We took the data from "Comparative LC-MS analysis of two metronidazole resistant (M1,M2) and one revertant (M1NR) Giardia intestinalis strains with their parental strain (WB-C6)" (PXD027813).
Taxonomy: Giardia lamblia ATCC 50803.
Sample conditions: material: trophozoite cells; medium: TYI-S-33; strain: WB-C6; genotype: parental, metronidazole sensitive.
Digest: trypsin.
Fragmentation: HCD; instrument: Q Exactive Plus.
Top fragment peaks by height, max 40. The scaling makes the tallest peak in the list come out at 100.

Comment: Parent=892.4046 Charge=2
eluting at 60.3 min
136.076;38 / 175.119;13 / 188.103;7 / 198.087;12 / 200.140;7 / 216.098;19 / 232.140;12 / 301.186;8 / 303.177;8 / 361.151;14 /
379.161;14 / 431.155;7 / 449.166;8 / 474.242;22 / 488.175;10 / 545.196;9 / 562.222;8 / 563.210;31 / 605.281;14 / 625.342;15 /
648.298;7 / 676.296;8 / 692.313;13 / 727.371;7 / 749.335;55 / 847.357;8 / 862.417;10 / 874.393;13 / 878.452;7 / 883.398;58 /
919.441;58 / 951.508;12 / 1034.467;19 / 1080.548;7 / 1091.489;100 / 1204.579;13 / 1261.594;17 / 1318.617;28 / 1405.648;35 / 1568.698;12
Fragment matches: 175.119 = y1, 232.140 = y2, 303.177 = y3, 474.242 = y5, 605.281 = y6, 692.313 = y7, 749.335 = y8, 862.417 = y9, 919.441 = y10, 1034.467 = y11, 1091.489 = y12, 1204.579 = y13, 1261.594 = y14, 1318.617 = y15, 1405.648 = y16, 1568.698 = y17, 216.098 = b2, 379.161 = b3, 198.087 = b2-H2O, 361.151 = b3-H2O, 449.166 = b4-NH3, 562.222 = b6-H2O, 563.210 = b6-NH3, 676.296 = b7-NH3, 847.357 = b9-H2O, 188.103 = a2, 883.398 = precursor-H2O++, 136.076 = immonium Y
Suggested sequence: QSYSGGIGDGLGSMGNAGR
Reliability: secure, 99%
Elemental formula: C71H114N24O28S
Calculated monoisotopic mass: 1782.7955 Da
Mass error: -0.5 ppm
Explained intensity: 86%
Bond coverage: 16 of 18
Source protein: AAA family ATPase (GL50803_0016867, A8BUY7)
Residues: 811-829
Species: Giardia intestinalis
Precursor neutral mass: 1782.795 Da
Order not fixed by the main ion series: Q1-S2, G15-N16